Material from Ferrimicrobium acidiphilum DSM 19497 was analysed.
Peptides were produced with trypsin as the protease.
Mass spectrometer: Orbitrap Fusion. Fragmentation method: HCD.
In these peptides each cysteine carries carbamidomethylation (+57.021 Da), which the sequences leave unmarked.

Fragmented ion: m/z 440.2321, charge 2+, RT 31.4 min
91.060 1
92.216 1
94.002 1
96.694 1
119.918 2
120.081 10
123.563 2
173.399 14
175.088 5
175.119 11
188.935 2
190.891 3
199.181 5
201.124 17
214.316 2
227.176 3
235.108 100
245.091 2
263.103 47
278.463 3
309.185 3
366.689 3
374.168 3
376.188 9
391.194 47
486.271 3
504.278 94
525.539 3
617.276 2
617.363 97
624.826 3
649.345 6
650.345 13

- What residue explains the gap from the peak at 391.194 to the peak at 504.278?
  The observed gap, 113.084, agrees with the residue mass of leucine or isoleucine (L/I), 113.084.

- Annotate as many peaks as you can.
  120.081 [immonium F], 175.119 [y(1)], 199.181 [int. LL-28], 201.124 [int. LS], 227.176 [int. LL], 235.108 [a(2)], 245.091 [b(2)-18], 263.103 [b(2)], 309.185 [y(5)^2+], 374.168 [y(3)-17], 376.188 [b(3)], 391.194 [y(3)], 486.271 [y(4)-18], 504.278 [y(4)], 617.363 [y(5)]

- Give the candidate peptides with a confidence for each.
  DFLLSER
Confidence: confident

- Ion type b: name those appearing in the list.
  b2 and b3.

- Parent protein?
  indole-3-glycerol-phosphate synthase (trpC, A0A0D8FS28), residues 85 to 91.

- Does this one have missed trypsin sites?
  Missed sites: 0.

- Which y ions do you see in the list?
  y1, y3, y4 and y5.